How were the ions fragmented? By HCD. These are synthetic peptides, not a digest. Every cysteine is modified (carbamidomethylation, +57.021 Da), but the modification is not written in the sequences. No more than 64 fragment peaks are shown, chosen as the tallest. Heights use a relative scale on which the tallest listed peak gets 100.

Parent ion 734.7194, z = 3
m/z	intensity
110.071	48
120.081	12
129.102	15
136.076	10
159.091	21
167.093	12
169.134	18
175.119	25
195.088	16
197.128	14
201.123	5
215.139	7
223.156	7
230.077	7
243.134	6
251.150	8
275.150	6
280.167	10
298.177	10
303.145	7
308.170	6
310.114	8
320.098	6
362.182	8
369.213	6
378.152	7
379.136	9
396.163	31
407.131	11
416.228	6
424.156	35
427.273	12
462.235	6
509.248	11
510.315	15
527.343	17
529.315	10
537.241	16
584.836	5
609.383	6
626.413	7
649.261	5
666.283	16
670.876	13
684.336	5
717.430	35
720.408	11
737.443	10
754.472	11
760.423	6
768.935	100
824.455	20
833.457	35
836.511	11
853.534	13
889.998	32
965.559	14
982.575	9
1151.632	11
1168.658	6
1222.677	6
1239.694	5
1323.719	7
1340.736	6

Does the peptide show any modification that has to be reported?
None to report.

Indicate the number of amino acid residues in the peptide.
19 residues long.

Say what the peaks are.
y1 +R at 175.12 | y4 +PRV at 527.34 | y5 +V at 626.41 | y6 +Q at 754.47 | y7 +V at 853.53 | y7^2 at 427.27 | y8 +E at 982.58 | y9 +W at 1168.66 | y9^2 at 584.84 | y10 +A at 1239.69 | y11 +T at 1340.74 | y11^2 at 670.88 | y12^2 +V at 720.41 | y13^2 +P at 768.94 | y14^2 +E at 833.46 | y15^2 +L at 890.00 | b2 +ND at 230.08 | b4 +GH at 424.16 | b5 +L at 537.24 | b6 +E at 666.28 | y4-17 at 510.32 | y5-17 at 609.38 | y6-17 at 737.44 | y7-17 at 836.51 | y8-17 at 965.56 | y9-17 at 1151.63 | y10-17 at 1222.68 | y11-17 at 1323.72 | y13-17^2 at 760.42 | y14-18^2 at 824.46 | b4-17 at 407.13 | b6-17 at 649.26 | a4 at 396.16 | a5 at 509.25 | int. GH-28 at 167.09 | int. PV-28 at 169.13 | int. GH at 195.09 | int. PV at 197.13 | int. VT at 201.12 | int. LE-28 at 215.14 | int. HL-28 at 223.16 | int. LE at 243.13 | int. HL at 251.15 | int. PVT-18 at 280.17 | int. PVT at 298.18 | int. GHL at 308.17 | int. DGH at 310.11 | int. PVTA at 369.21 | int. PVTAWE at 684.34 | H immonium at 110.07 | W immonium at 159.09

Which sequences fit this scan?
{"NDGHLEPVTAWEVQVPRVR": 0.99}

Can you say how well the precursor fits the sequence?
Taking 734.7187 as the calculated m/z, the error equals +1.0 ppm.